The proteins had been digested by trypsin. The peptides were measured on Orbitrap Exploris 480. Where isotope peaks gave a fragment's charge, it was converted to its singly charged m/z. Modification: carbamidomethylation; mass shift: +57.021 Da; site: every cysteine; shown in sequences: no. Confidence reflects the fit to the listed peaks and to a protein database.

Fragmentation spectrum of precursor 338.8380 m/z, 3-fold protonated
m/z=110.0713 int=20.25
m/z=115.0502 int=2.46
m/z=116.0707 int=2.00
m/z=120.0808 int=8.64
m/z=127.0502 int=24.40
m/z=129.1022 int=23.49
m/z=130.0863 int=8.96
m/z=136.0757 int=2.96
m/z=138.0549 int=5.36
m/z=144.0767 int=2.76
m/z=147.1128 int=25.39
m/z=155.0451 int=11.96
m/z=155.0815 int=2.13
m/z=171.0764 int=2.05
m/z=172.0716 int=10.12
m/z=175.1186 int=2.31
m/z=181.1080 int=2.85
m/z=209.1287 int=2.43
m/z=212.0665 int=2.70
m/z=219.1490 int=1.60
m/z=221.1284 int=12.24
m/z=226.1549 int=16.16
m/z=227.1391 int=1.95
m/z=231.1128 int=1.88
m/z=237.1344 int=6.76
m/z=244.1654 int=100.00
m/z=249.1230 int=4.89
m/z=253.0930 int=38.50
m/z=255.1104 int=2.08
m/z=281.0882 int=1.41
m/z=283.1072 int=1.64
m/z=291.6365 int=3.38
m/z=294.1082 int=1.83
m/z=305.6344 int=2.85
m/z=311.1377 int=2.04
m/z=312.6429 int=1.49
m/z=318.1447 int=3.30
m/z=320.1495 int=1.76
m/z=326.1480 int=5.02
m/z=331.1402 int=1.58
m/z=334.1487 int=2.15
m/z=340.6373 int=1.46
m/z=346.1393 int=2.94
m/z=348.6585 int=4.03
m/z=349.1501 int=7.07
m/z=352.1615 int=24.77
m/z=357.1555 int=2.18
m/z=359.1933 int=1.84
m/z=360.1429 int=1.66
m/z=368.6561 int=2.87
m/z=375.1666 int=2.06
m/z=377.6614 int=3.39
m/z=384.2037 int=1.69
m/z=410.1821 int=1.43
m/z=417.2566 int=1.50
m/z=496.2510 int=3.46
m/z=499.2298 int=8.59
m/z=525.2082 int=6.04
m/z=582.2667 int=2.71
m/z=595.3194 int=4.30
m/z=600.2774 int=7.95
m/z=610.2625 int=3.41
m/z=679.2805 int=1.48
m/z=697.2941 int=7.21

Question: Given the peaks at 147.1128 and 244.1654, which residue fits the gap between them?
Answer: Spacing 97.0526 -> proline (P), residue mass 97.0528.

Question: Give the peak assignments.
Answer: 244.1654: y2, 253.0930: internal HD, 147.1128: y1, 352.1615: internal VHD, 129.1022: y1-H2O, 110.0713: immonium H, 226.1549: y2-H2O, 221.1284: internal TF-CO, 155.0451: b2-NH3, 172.0716: b2, 130.0863: y1-NH3, 120.0808: immonium F, 499.2298: internal FVHD, 237.1344: internal VH, 249.1230: internal TF, 595.3194: y5, 496.2510: y4, 377.6614: b7-NH3(2+), 144.0767: a2, 255.1104: b3-H2O, 227.1391: y2-NH3, 231.1128: internal TF-H2O, 359.1933: y3, 320.1495: b6-NH3(2+), 384.2037: internal FVH

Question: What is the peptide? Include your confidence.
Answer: GNTFVHDPK, 99%

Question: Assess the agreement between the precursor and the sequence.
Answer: The deviation from the calculated m/z of 338.8383 is -0.9 ppm.

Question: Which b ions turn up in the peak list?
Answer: b2.

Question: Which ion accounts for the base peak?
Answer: m/z 244.1654 is assigned as y2, that is, the last 2 residues (PK), charge 1+.

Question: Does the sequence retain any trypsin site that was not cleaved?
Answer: The peptide contains none.